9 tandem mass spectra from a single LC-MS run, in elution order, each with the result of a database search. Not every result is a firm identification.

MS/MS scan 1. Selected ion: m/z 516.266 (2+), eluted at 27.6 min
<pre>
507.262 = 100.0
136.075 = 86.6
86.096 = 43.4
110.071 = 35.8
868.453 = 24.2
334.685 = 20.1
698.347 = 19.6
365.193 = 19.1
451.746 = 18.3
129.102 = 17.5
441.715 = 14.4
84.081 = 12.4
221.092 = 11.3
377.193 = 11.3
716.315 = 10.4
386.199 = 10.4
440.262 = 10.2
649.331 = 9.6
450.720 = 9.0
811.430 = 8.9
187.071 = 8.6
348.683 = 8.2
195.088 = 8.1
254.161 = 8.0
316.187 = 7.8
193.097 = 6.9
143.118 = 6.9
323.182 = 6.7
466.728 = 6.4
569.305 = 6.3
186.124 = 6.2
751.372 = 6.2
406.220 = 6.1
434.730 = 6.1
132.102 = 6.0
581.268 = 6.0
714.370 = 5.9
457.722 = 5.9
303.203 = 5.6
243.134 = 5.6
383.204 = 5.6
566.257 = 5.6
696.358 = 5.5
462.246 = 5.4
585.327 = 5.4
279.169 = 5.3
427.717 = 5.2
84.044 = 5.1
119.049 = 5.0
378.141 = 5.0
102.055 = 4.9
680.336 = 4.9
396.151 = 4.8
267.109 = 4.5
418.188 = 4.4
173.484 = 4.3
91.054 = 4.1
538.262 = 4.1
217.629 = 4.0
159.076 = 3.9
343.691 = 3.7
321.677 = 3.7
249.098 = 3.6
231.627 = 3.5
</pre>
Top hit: YGIEEHGKV
Conf.: probable, 90%
Elemental formula: C46H70N12O15
Residues whose order the peaks leave open: G7-K8
Annotated peaks: 507.262 -> p-H2O²⁺, 136.075 -> Imm-Y, 86.096 -> Imm-L/I, 110.071 -> Imm-H, 868.453 -> y(8), 698.347 -> y(6), 84.081 -> Imm-K-NH3, 221.092 -> b(2), 440.262 -> y(4), 811.430 -> y(7), 195.088 -> HG internal, 193.097 -> a(2), 323.182 -> HGK internal, 569.305 -> y(5), 186.124 -> GK internal, 406.220 -> y(7)²⁺, 434.730 -> y(8)²⁺, 457.722 -> b(8)²⁺, 303.203 -> y(3), 243.134 -> IE internal, 84.044 -> Imm-E-H2O, 378.141 -> EEH-H2O internal, 102.055 -> Imm-E, 680.336 -> y(6)-H2O, 396.151 -> EEH internal, 267.109 -> EH internal, 249.098 -> EH-H2O internal

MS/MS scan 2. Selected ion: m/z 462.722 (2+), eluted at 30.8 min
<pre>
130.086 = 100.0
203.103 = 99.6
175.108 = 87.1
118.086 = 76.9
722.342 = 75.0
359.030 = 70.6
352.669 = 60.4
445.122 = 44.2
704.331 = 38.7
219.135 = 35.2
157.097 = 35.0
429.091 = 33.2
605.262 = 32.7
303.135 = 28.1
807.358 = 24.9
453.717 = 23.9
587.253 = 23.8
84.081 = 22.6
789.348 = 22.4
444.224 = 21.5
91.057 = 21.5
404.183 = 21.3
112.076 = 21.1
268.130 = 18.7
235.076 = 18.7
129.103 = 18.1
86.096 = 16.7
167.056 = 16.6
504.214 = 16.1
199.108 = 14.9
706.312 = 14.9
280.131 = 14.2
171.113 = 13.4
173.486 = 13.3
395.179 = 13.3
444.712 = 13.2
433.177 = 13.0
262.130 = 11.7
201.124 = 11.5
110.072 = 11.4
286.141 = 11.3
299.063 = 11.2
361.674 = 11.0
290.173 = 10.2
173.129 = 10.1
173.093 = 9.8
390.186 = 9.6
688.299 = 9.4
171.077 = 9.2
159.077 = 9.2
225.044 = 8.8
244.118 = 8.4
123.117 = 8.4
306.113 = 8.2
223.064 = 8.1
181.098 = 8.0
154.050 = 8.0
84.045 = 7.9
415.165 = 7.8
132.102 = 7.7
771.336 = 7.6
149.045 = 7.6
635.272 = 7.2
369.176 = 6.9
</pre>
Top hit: PTM(ox)SATTTV
Conf.: probable, 90%
Elemental formula: C37H65N9O16S
Residues whose order the peaks leave open: P1-T2, M3-S4
Annotated peaks: 118.086 -> y(1), 219.135 -> y(2), 605.262 -> b(6), 807.358 -> b(8), 453.717 -> p-H2O²⁺, 587.253 -> b(6)-H2O, 789.348 -> b(8)-H2O, 504.214 -> b(5), 199.108 -> b(2), 706.312 -> b(7), 171.113 -> a(2), 433.177 -> b(4), 201.124 -> y(2)-H2O, 688.299 -> b(7)-H2O, 306.113 -> M(ox)SA internal, 181.098 -> b(2)-H2O, 415.165 -> b(4)-H2O, 369.176 -> b(4)-CH4SO

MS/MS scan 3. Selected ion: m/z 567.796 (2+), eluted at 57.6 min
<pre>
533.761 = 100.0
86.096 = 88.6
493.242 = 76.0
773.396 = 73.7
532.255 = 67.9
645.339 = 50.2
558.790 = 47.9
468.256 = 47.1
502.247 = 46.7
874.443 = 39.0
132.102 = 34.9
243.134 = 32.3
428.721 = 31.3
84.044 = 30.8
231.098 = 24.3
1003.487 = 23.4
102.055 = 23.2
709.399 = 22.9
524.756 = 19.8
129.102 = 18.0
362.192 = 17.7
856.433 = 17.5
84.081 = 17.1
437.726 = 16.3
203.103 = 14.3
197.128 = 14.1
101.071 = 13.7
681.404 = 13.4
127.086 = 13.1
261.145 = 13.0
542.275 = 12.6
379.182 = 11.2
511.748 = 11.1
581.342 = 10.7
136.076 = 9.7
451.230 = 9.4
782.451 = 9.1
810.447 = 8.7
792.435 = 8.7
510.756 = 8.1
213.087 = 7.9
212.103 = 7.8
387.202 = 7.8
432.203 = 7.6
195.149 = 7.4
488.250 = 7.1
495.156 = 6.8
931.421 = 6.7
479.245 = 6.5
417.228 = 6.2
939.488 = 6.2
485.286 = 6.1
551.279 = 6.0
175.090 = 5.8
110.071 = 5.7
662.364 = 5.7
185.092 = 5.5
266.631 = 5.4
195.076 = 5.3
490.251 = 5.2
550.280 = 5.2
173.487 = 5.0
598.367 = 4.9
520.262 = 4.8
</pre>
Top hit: ELKDRMTEL
Conf.: likely, 80%
Could also be: PGNFPFITEI - unlikely, 10%
Different peptides fit this precursor.
Annotated peaks under the best match: 86.096 -> Imm-L/I, 773.396 -> b(6), 558.790 -> p-H2O²⁺, 502.247 -> b(8)²⁺, 874.443 -> b(7), 132.102 -> y(1), 243.134 -> b(2), 428.721 -> b(7)-H2O²⁺, 84.044 -> Imm-E-H2O, 231.098 -> TE internal, 1003.487 -> b(8), 102.055 -> a(1), 362.192 -> y(3), 856.433 -> b(7)-H2O, 84.081 -> Imm-K-NH3, 437.726 -> b(7)²⁺, 203.103 -> TE-CO internal, 261.145 -> y(2), 213.087 -> TE-H2O internal, 387.202 -> b(6)²⁺

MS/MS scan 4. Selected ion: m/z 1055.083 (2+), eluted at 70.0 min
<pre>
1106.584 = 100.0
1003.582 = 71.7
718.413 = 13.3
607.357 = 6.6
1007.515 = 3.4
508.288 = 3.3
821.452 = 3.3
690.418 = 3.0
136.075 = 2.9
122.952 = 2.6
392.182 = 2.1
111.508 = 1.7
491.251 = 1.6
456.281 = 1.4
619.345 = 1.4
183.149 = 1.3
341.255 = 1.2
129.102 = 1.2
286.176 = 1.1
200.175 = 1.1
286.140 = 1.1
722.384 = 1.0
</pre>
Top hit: not identified

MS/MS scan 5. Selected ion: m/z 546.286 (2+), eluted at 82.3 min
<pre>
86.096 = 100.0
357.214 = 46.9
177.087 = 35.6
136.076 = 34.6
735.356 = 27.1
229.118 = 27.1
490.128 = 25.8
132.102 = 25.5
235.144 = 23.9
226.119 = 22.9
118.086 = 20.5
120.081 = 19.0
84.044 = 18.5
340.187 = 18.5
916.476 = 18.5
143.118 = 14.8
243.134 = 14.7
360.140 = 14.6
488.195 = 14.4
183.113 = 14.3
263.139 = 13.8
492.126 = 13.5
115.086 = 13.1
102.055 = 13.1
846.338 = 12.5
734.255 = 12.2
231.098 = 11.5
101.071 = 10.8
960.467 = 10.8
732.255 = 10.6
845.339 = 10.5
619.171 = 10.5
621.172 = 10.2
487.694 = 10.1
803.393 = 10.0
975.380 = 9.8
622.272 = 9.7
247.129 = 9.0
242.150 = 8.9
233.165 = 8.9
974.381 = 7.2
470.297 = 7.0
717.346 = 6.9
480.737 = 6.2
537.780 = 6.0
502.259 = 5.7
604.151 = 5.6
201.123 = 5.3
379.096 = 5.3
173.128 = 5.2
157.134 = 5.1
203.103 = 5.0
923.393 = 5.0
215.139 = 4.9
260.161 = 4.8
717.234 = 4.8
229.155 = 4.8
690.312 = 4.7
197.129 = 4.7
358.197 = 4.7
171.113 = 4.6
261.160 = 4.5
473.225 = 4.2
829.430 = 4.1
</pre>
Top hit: YVTEELPQL
Conf.: probable, 95%
Elemental formula: C50H78N10O17
Residues whose order the peaks leave open: Y1-V2, T3-E5
Annotated peaks: 86.096 -> Imm-L/I, 357.214 -> y(3), 136.076 -> Imm-Y, 735.356 -> b(6), 132.102 -> y(1), 235.144 -> a(2), 226.119 -> PQ internal, 84.044 -> Imm-E-H2O, 340.187 -> y(3)-NH3, 243.134 -> y(2)-NH3, 360.140 -> TEE internal, 183.113 -> VT-H2O internal, 263.139 -> b(2), 102.055 -> Imm-E, 231.098 -> TE internal, 101.071 -> Imm-Q, 960.467 -> b(8), 622.272 -> b(5), 242.150 -> y(2)-H2O, 470.297 -> y(4), 717.346 -> b(6)-H2O, 201.123 -> VT internal, 173.128 -> VT-CO internal, 203.103 -> TE-CO internal, 260.161 -> y(2), 473.225 -> TEEL internal, 829.430 -> y(7)

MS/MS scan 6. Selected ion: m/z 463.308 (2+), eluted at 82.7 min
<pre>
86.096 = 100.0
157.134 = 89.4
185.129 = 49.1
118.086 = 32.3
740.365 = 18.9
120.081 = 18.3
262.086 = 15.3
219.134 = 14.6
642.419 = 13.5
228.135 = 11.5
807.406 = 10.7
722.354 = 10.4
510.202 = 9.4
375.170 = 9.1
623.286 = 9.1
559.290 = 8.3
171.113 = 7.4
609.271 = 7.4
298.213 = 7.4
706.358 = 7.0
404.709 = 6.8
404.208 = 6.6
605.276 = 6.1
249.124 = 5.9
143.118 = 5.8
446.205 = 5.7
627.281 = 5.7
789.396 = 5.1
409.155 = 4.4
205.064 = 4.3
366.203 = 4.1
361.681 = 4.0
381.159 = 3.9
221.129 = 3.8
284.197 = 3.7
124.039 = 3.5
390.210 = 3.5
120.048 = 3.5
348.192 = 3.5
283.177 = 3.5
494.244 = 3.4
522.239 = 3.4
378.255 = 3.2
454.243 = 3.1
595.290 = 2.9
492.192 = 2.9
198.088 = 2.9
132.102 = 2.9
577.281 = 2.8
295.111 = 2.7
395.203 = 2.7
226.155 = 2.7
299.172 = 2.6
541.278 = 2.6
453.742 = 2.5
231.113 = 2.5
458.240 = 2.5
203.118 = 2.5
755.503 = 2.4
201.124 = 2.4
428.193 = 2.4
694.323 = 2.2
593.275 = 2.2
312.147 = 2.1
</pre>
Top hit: no peptide assigned
A peptide near this m/z would explain some peaks: AIIGGM(ox)FTV (2+, m/z 462.75): 118.086 -> y(1), 185.129 -> b(2), 219.134 -> y(2), 298.213 -> b(3), 366.203 -> y(3), 559.290 -> b(6), 627.281 -> y(6), 706.358 -> b(7), 740.365 -> y(7), 807.406 -> b(8)

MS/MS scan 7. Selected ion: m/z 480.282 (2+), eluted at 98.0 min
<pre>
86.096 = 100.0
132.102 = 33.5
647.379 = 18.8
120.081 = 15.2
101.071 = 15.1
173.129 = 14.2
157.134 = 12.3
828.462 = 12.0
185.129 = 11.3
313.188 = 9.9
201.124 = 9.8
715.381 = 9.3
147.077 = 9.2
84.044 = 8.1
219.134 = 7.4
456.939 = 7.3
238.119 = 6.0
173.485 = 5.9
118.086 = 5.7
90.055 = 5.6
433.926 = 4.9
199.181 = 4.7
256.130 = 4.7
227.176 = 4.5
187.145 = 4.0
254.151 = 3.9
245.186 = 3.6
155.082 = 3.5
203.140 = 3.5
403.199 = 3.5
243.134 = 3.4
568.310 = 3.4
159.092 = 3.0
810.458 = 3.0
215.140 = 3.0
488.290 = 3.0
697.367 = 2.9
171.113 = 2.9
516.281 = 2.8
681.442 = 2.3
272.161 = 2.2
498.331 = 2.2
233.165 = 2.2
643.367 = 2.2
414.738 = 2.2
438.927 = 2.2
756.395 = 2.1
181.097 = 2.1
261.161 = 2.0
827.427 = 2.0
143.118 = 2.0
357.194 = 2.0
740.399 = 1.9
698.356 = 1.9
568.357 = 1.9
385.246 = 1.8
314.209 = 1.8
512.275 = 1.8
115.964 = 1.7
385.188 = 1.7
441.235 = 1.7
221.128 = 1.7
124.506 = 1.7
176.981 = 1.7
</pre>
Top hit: not identified

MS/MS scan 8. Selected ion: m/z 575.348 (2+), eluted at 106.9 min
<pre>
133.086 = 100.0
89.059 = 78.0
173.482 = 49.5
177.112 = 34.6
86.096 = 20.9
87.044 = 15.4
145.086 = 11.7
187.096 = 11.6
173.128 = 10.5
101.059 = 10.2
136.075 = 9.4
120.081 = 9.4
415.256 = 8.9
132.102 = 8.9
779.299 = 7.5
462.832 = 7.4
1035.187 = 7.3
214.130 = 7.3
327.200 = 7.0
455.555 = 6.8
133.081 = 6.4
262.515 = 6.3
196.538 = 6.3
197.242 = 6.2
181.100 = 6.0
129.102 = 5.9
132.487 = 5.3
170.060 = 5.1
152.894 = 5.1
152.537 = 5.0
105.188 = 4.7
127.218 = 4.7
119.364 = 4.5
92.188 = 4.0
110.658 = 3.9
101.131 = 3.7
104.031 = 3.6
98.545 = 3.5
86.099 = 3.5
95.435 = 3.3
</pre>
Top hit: unknown

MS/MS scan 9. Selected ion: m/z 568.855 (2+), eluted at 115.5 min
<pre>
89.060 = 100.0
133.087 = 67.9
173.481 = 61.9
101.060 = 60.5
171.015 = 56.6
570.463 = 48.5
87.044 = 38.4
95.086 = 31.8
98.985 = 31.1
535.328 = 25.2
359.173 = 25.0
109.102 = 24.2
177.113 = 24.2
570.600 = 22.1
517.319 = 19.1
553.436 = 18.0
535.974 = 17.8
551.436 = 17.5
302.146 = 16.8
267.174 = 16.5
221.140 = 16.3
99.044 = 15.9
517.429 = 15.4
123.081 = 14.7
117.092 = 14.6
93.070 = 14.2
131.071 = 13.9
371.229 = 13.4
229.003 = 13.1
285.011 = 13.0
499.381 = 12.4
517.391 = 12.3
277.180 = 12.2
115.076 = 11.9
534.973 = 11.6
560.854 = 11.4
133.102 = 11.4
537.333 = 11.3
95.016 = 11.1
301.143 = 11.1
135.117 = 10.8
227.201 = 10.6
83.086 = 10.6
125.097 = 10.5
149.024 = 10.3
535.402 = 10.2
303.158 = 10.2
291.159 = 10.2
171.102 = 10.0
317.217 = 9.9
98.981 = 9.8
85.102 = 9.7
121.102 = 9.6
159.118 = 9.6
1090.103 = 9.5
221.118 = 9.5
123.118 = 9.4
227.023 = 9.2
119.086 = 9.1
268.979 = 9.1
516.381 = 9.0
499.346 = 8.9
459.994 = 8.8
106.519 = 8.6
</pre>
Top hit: unknown

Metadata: Taxonomy: Homo sapiens. Recorded for this sample: run type: fraction series; strain: SK-N-MC expressing HLA-A*02:01; material: cells; health: Ewing sarcoma; treatment: interferon gamma; dose: 100 IU/mL; time: 24 h; extract: HLA class I peptides (bb7.2 immunoprecipitation); fraction: 2. There was no protease digestion in this experiment. MS/MS on Orbitrap Fusion, fragmentation by HCD.